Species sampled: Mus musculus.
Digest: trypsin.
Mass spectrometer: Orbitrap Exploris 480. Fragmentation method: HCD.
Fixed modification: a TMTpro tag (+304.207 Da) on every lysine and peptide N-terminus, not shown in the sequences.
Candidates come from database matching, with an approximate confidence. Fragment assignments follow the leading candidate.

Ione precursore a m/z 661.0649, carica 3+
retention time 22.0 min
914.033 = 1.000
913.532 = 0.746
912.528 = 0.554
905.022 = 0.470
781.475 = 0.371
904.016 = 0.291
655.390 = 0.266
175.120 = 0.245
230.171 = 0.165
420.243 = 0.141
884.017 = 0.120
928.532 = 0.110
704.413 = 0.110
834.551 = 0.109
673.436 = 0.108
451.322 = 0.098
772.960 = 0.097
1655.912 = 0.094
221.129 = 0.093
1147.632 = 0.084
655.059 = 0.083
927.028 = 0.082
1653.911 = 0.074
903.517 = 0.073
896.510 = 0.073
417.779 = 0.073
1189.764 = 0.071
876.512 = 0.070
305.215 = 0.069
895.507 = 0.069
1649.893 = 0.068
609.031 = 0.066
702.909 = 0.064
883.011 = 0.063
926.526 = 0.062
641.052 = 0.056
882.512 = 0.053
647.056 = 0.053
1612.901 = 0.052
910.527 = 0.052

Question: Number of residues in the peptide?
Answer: It has 11 residues.

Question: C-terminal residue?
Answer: R, that is, arginine.

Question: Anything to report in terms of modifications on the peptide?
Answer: No, nothing to report.

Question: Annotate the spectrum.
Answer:
y(1) 175.120
intact tag 305.215
y(4)++ 417.779
b(1) 420.243
parent-H2O+++ 655.059
parent-NH3+++ 655.390
y(8)++ 673.436
y(10)-NH3++ 772.960
y(10)++ 781.475
y(4) 834.551
b(7) 1147.632
y(7) 1189.764

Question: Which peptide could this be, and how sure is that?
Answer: DSERLLEVQKR [99%]

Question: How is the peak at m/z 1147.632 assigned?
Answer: The identity of the m/z 1147.632 peak is b(7): the first 7 residues (DSERLLE), charge 1+.

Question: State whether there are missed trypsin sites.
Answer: 2, located after R4 and K10.

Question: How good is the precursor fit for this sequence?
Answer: Computed m/z 661.0610, giving +5.8 ppm error.